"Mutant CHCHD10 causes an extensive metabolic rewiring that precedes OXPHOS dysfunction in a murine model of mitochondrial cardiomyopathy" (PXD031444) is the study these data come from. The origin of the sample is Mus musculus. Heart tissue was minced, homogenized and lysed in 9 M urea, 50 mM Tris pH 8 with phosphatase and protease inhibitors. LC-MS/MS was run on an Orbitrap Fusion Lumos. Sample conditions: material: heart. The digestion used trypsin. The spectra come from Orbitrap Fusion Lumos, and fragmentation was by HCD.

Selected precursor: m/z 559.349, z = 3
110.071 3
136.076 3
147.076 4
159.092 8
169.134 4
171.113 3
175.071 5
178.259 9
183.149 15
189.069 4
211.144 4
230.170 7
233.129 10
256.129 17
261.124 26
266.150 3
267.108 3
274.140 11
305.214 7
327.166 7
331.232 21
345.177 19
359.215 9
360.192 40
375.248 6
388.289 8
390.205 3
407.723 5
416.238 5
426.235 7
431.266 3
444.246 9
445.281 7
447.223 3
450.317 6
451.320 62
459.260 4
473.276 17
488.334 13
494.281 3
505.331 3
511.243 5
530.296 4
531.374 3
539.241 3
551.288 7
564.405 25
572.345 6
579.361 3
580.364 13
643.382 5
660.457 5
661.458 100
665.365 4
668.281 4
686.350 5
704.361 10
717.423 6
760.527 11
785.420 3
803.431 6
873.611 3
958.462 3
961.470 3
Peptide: SSVAVPYVIVPLK[+304.2071], probability 99%
PTMs: a TMTpro tag on K13; Formula: C74[13C]7H135N15[15N]2O20; Matched intensity: 72%; Cleavages seen: 10 of 12; Neutral mass: 1675.025 Da; Stretches of unproven order: P6-Y7
Peaks accounted for: y(1) (451.32); y(2) (564.41); y(3) (661.46); y(3)++ (331.23); y(4) (760.53); y(5) (873.61); b(2) (175.07); b(3) (274.14); b(4) (345.18); b(5) (444.25); b(7) (704.36); b(8) (803.43); b(3)-H2O (256.13); b(4)-H2O (327.17); b(5)-H2O (426.24); b(7)-H2O (686.35); b(8)-H2O (785.42); a(2) (147.08); internal VA (171.11); internal PL-CO (183.15); internal PL (211.14); internal PY-CO (233.13); internal PY (261.12); internal VPY (360.19); internal VPYV (459.26); internal PYVI (473.28); internal PYVIV (572.35); imm. Y (136.08); whole tag (305.21)